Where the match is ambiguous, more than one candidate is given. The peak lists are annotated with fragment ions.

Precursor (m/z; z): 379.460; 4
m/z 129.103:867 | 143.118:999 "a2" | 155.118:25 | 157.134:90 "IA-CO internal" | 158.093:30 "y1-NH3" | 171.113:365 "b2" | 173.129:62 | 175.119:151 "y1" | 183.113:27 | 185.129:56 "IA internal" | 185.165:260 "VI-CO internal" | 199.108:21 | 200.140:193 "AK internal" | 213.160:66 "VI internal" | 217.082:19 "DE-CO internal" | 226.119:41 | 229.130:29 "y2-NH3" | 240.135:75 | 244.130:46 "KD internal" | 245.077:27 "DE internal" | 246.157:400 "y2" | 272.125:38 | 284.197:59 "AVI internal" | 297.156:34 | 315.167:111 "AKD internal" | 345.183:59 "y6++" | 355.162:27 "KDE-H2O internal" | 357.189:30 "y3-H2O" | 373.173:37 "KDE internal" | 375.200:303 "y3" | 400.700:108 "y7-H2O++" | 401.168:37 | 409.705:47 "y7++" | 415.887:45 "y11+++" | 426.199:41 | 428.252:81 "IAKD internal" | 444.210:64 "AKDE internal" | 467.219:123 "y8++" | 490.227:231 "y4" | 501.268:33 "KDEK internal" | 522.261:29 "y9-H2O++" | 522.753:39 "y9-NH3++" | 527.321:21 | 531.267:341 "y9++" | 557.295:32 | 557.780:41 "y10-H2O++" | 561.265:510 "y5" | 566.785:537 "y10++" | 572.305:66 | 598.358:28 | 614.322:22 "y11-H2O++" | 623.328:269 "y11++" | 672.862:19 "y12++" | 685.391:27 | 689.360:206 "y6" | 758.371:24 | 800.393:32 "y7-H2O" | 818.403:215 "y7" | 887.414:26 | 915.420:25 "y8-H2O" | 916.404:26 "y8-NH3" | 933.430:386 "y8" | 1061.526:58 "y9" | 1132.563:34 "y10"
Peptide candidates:
  VAVIAKDEKADEAR [very high, 99%]
Cleavages seen: 12 of 13
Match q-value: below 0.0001
From protein: Large ribosomal subunit protein uL1 (rplA, A0AA86ALK6)
Residues: 76-89
Organism: Sulfurospirillum multivorans
Observed mass: 1513.811 Da
Residues whose order the peaks leave open: V1-A2

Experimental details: Organisms in this study: Sulfurospirillum multivorans and Sulfurospirillum cavolei NBRC 109482. Sample details: material: cells; extract: crude extract, short SDS gel cleanup. The digesting enzyme was trypsin. Tandem mass spectra were obtained on Orbitrap Fusion by means of HCD fragmentation.